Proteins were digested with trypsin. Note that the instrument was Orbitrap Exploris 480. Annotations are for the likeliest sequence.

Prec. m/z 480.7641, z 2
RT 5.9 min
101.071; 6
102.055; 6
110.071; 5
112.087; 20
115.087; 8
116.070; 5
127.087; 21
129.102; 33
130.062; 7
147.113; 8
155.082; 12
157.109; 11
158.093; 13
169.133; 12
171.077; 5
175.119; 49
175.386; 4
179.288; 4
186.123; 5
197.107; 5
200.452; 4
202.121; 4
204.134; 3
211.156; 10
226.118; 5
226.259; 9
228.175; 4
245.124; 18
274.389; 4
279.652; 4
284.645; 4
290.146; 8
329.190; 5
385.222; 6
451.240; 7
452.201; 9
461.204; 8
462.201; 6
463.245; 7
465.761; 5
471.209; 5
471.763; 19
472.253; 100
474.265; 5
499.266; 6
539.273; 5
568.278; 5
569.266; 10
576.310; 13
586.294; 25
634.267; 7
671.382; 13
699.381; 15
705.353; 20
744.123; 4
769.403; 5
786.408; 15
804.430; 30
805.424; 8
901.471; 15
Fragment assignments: y1 175.119 | y5 576.310 | y6 705.353 | y7 804.430 | b3 385.222 | b4 499.266 | b5 586.294 | b6 699.381 | b7 786.408 | y1-H2O 157.109 | y1-NH3 158.093 | y2-NH3 245.124 | y5-H2O 2+ 279.652 | b5-H2O 568.278 | b5-NH3 569.266 | b5-H2O 2+ 284.645 | a6 671.382 | parent-H2O 2+ 471.763 | parent-NH3 2+ 472.253 | immonium E 102.055 | immonium R-NH3 112.087
Candidates, best first:
1. RVENSISR	99%
PTMs: none
Elemental formula: C38H69N15O14
Calculated mass: 959.5148 Da
Residues whose order the peaks leave open: none